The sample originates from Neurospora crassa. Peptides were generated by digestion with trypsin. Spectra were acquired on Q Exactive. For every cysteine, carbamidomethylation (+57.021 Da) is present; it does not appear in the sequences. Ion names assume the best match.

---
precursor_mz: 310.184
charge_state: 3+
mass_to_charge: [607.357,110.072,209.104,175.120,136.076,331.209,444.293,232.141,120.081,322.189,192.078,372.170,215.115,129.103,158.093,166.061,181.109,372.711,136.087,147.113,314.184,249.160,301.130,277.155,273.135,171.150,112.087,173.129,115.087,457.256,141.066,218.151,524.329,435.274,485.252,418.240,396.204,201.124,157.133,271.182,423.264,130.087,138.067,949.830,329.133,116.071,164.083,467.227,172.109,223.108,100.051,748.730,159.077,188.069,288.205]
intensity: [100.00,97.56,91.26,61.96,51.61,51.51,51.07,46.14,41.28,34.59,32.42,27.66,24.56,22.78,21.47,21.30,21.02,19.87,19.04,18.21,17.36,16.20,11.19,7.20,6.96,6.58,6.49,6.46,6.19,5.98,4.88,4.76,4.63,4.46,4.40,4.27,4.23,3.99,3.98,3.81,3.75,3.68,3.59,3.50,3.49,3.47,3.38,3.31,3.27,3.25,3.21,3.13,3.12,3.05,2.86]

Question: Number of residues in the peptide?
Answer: 8 residues long.

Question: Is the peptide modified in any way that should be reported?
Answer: No, none to report.

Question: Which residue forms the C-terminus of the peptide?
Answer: The residue is arginine (R).

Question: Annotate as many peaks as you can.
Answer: 110.07 Imm-H | 112.09 Imm-R-NH3 | 136.08 Imm-Y | 157.13 a(2)+ | 158.09 y(1)-NH3+ | 175.12 y(1)+ | 181.11 int. AH-CO | 209.10 int. AH | 215.12 y(2)-NH3+ | 232.14 y(2)+ | 249.16 int. YI-CO | 273.14 int. HY-CO | 277.16 int. YI | 301.13 int. HY | 314.18 y(3)-NH3+ | 322.19 b(3)+ | 331.21 y(3)+ | 372.17 int. AHY | 372.71 y(6)++ | 444.29 y(4)+ | 457.26 a(4)+ | 485.25 b(4)+ | 607.36 y(5)+

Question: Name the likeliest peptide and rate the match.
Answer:
- LAHYIVGR: secure, 99%

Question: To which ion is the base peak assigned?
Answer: The identity of the m/z 607.357 peak is y(5)+: the last 5 residues (YIVGR), charge 1+.

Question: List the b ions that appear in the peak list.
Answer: b3 and b4.